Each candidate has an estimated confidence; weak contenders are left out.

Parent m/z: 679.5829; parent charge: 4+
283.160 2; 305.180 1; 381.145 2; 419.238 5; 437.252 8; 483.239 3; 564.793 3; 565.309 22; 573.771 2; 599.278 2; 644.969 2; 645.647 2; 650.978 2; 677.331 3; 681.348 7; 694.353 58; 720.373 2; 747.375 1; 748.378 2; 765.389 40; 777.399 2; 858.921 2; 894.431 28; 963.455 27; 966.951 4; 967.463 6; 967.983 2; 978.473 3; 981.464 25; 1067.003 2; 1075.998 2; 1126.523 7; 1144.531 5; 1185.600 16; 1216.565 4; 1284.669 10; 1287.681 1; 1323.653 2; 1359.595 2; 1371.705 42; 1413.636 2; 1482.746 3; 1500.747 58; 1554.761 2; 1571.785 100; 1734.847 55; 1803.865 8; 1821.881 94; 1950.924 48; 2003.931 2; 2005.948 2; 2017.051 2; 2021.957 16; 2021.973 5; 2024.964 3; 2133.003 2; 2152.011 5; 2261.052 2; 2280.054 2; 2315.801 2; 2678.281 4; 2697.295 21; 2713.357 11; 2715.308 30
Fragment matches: 283.160 = b5²⁺; 305.180 = y3; 419.238 = b4-H2O; 437.252 = b4; 564.793 = y9²⁺; 565.309 = b5; 599.278 = b11-H2O²⁺; 650.978 = y17³⁺; 677.331 = b6-NH3; 694.353 = b6; 747.375 = b7-H2O; 765.389 = b7; 858.921 = y15-H2O²⁺; 894.431 = b8; 963.455 = b9-H2O; 966.951 = y17-H2O²⁺; 981.464 = b9; 1067.003 = y19-H2O²⁺; 1075.998 = y19²⁺; 1126.523 = b10-H2O; 1144.531 = b10; 1185.600 = y10; 1284.669 = y11; 1371.705 = y12; 1413.636 = b13-H2O; 1482.746 = y13-H2O; 1500.747 = y13; 1554.761 = y14-NH3; 1571.785 = y14; 1734.847 = y15; 1803.865 = y16-H2O; 1821.881 = y16; 1950.924 = y17; 2003.931 = y18-H2O; 2021.957 = y18; 2133.003 = y19-H2O; 2261.052 = y20-H2O; 2715.308 = precursor
Suggested sequence: HVSIQEAESYAESVGAK(+86.04)HYHTSAK
How sure: 80%

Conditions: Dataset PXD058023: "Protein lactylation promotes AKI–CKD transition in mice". The sample derives from Mus musculus. Experimental condition: material: kidney. Protein cleavage by trypsin. Instrument for these spectra: timsTOF Pro. Multiply charged fragments may be listed at their singly charged m/z, since the data were charge-deconvoluted.